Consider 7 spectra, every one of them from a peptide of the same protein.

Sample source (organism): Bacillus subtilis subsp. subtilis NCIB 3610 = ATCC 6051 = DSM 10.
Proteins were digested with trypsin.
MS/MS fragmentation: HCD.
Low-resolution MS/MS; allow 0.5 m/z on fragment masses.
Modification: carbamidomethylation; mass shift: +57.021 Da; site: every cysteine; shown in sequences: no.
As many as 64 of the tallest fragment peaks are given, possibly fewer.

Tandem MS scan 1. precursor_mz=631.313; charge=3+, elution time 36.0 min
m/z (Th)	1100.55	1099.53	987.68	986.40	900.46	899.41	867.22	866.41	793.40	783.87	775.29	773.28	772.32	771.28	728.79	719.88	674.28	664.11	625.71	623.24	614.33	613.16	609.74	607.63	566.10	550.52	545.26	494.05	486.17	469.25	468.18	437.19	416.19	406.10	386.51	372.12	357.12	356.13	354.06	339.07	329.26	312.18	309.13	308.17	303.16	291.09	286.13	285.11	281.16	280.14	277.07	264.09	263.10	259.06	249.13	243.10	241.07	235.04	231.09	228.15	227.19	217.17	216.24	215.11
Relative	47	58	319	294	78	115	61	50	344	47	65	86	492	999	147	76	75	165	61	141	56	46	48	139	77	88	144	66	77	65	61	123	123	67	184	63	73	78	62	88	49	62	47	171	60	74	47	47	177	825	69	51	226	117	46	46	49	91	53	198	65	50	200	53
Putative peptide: CFEELNISKPEEIQR (0.99)
Ions assigned: 303.16: y2; 416.19: y3; 545.26: y4; 771.28: y6; 386.51: y6++; 899.41: y7; 986.40: y8; 1099.53: y9; 550.52: y9++; 607.63: y10++; 664.11: y11++; 728.79: y12++; 866.41: y14++; 308.17: b2; 437.19: b3; 566.10: b4; 609.74: b10++; 285.11: y2-H2O; 775.29: b6-H2O; 280.14: a2; 793.40: b6 or y13++; 772.32: y6 iso1; 900.46: y7 iso1; 1100.55: y9 iso1

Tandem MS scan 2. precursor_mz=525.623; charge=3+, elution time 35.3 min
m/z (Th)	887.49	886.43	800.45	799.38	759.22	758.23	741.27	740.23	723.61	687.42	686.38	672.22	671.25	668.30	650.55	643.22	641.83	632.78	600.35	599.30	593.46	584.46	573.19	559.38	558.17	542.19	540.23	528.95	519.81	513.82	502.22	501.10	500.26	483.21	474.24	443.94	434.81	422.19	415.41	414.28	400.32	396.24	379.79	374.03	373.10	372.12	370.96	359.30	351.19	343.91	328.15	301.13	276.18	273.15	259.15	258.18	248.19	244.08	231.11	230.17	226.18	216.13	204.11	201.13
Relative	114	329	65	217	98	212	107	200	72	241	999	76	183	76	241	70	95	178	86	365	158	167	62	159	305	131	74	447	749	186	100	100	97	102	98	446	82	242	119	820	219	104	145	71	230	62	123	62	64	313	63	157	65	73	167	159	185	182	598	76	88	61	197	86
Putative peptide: QFNEGLSLSGKPLGK (0.99)
Ions assigned: 204.11: y2; 414.28: y4; 542.19: y5; 599.30: y6; 343.91: y7++; 799.38: y8; 400.32: y8++; 886.43: y9; 443.94: y9++; 500.26: y10++; 528.95: y11++; 593.46: y12++; 650.55: y13++; 483.21: y14+++; 276.18: b2; 668.30: y7-H2O; 373.10: b3-NH3; 558.17: b5-H2O; 671.25: b6-H2O; 379.79: b7-H2O++; 396.24: y4-H2O or y12+++; 686.38: y7 or b13++; 519.81: p-H2O+++; 374.03: b3-NH3 iso1; 415.41: y4 iso1; 600.35: y6 iso1; 800.45: y8 iso1; 887.49: y9 iso1

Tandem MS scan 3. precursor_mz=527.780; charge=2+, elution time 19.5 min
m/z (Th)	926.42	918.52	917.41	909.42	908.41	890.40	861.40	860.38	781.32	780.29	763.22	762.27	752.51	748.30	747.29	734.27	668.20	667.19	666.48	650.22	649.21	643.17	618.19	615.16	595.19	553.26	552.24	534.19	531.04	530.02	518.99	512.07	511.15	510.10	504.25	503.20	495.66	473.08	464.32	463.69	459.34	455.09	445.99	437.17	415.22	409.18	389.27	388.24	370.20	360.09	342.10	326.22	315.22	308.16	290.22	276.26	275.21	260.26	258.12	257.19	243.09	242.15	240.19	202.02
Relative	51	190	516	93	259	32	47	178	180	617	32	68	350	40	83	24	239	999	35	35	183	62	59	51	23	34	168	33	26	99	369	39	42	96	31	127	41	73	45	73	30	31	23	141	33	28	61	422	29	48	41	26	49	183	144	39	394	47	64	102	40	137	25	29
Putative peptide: HGLEDDIKK (0.99)
Ions assigned: 275.21: y2; 388.24: y3; 503.20: y4; 747.29: y6; 860.38: y7; 917.41: y8; 308.16: b3; 437.17: b4; 552.24: b5; 667.19: b6; 780.29: b7; 908.41: b8; 257.19: y2-H2O; 370.20: y3-H2O; 290.22: b3-H2O; 534.19: b5-H2O; 649.21: b6-H2O; 762.27: b7-H2O; 890.40: b8-H2O; 409.18: a4; 518.99: p-H2O++; 389.27: y3 iso1; 504.25: y4 iso1; 553.26: b5 iso1; 650.22: b6-H2O iso1; 668.20: b6 iso1; 748.30: y6 iso1; 763.22: b7-H2O iso1; 781.32: b7 iso1; 861.40: y7 iso1; 909.42: b8 iso1; 918.52: y8 iso1

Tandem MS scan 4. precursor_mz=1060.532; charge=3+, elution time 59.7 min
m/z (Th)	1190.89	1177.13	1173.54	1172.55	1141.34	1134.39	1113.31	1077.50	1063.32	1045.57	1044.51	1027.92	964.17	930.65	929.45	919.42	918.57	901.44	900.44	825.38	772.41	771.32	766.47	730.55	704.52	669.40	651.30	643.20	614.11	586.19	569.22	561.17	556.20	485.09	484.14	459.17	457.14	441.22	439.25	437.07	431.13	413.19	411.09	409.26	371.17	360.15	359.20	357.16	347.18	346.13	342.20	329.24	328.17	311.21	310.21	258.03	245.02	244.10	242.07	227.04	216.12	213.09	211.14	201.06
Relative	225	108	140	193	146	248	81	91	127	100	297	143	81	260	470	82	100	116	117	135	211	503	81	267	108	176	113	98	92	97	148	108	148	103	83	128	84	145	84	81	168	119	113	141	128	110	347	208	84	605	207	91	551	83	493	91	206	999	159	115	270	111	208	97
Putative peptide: ETDLPIMLNVSMHEQGVLQDGTPLSDALR (0.99)
Ions assigned: 359.20: y3; 561.17: y5; 771.32: y7; 929.45: y9; 1044.51: y10; 1172.55: y11; 918.57: y17++; 1027.92: y19++; 1077.50: y20++; 1190.89: y22++; 346.13: b3; 459.17: b4; 556.20: b5; 669.40: b6; 342.20: y3-NH3; 213.09: b2-H2O; 328.17: b3-H2O; 651.30: b6-H2O; 431.13: a4; 360.15: y3 iso1; 772.41: y7 iso1; 1045.57: y10 iso1; 1173.54: y11 iso1

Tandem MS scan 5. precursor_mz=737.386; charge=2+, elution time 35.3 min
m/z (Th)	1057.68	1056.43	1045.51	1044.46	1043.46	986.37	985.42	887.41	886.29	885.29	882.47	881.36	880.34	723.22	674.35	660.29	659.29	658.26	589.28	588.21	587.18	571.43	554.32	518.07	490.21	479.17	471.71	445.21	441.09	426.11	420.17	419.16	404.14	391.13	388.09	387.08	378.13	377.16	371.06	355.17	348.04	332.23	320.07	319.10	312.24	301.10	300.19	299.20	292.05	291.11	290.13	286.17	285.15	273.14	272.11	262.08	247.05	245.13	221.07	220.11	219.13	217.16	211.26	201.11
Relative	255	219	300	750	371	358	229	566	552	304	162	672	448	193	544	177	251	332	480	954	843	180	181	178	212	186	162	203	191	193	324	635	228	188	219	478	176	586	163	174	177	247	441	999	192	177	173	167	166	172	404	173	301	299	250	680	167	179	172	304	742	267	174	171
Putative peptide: AM[Oxidation]AEAVGGLAPITEK (0.99)
Ions assigned: 377.16: y3; 587.18: y5; 658.26: y6; 885.29: y9; 219.13: b2; 290.13: b3; 419.16: b4; 887.41: b10; 201.11: b2-H2O; 272.11: b3-H2O; 262.08: a3; 391.13: a4; 490.21: b5 or y4; 378.13: y3 iso1

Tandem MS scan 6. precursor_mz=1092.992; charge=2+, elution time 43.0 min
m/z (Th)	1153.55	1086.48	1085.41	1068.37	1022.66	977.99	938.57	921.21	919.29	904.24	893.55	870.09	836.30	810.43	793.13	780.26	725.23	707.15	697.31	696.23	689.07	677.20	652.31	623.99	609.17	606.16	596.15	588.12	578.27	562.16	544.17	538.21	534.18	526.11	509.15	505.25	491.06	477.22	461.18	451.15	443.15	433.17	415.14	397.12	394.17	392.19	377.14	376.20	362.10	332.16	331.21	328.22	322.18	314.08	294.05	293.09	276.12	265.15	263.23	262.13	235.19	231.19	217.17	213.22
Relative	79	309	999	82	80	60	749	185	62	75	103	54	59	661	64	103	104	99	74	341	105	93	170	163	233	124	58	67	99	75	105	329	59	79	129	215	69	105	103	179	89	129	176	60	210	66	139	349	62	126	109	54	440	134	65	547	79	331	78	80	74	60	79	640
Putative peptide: LVYETDDTYFQNSASEFR (0.99)
Ions assigned: 322.18: y2; 451.15: y3; 538.21: y4; 609.17: y5; 696.23: y6; 810.43: y7; 938.57: y8; 1085.41: y9; 213.22: b2; 376.20: b3; 505.25: b4; 606.16: b5; 836.30: b7; 433.17: y3-H2O; 1068.37: y9-NH3; 588.12: b5-H2O; 919.29: b8-H2O; 477.22: a4; 578.27: a5; 697.31: y6 iso1; 1086.48: y9 iso1

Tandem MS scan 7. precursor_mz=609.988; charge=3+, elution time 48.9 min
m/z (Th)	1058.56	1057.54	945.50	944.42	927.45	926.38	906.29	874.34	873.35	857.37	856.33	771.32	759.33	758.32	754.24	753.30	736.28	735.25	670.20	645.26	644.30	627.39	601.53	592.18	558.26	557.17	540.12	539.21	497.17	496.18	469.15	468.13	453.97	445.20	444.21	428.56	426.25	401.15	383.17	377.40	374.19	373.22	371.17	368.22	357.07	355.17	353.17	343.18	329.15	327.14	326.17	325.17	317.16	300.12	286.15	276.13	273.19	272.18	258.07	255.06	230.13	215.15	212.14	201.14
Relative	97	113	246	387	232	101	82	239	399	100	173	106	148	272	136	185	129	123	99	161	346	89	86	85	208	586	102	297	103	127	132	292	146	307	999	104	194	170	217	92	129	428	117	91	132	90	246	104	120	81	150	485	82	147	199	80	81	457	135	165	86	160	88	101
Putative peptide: EAGIDALTLADNSLATPR (0.99)
Ions assigned: 272.18: y2; 373.22: y3; 444.21: y4; 644.30: y6; 758.32: y7; 873.35: y8; 944.42: y9; 1057.54: y10; 258.07: b3; 371.17: b4; 670.20: b7; 771.32: b8; 255.06: y2-NH3; 355.17: y3-H2O; 856.33: y8-NH3; 468.13: b5-H2O; 753.30: b8-H2O; 230.13: a3; 343.18: a4; 539.21: b6-H2O or y5-H2O; 557.17: b6 or y5; 374.19: y3 iso1; 445.20: y4 iso1; 645.26: y6 iso1; 759.33: y7 iso1; 857.37: y8-NH3 iso1; 874.34: y8 iso1; 945.50: y9 iso1

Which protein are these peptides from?
Bifunctional homocysteine S-methyltransferase/5,10-methylenetetrahydrofolate reductase (yitJ, O06745).

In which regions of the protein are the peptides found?
CFEELNISKPEEIQR (30-44), HGLEDDIKK (72-80), ETDLPIMLNVSMHEQGVLQDGTPLSDALR (158-186), LVYETDDTYFQNSASEFR (238-255), AMAEAVGGLAPITEK (275-289), EAGIDALTLADNSLATPR (344-361), QFNEGLSLSGKPLGK (441-455).

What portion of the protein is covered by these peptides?
Together they cover 119 out of 612 residues (19%).